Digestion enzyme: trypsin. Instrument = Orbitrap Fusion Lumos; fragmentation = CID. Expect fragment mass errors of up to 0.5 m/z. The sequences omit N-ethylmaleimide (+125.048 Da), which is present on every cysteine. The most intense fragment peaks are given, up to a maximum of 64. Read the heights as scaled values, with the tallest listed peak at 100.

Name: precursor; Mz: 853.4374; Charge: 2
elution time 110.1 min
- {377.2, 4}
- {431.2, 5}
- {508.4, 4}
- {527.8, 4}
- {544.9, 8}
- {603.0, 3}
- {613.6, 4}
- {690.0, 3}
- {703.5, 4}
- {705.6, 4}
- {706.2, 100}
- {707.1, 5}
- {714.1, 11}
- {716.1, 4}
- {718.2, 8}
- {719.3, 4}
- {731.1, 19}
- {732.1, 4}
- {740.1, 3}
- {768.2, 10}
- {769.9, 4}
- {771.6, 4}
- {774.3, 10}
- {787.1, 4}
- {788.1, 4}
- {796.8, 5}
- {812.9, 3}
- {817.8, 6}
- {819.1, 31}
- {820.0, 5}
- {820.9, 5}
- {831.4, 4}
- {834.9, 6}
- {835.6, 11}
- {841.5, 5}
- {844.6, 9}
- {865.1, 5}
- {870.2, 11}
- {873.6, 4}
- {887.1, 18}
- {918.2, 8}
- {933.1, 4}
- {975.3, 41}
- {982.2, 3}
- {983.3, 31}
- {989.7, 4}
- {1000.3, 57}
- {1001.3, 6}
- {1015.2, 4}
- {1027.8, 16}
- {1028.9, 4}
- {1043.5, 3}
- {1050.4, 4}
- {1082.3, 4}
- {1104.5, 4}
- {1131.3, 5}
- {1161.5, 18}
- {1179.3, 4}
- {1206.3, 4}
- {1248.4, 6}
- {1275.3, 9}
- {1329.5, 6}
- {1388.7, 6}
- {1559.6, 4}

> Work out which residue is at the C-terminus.
Lysine (K)

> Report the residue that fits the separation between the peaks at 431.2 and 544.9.
Spacing 113.7 -> asparagine (N), residue mass 114.0.

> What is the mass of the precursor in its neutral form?
1704.860 Da, where the mass equals 2 times (m/z − 1.00728).

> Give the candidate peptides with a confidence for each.
GLM[Oxidation]INWGVIPTMTEK (99%)

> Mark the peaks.
377.2 -> y3 | 706.2 -> y6 | 819.1 -> y7 | 918.2 -> y8 | 975.3 -> y9 | 1161.5 -> y10 | 1275.3 -> y11 | 768.2 -> y13 2+ | 431.2 -> b4 | 544.9 -> b5 | 731.1 -> b6 | 887.1 -> b8 | 1000.3 -> b9 | 1329.5 -> b12 | 1559.6 -> b14 | 714.1 -> b6-NH3 | 870.2 -> b8-NH3 | 982.2 -> b9-H2O | 983.3 -> b9-NH3 | 707.1 -> y6 isotope | 732.1 -> b6 isotope | 820.0 -> y7 isotope | 1001.3 -> b9 isotope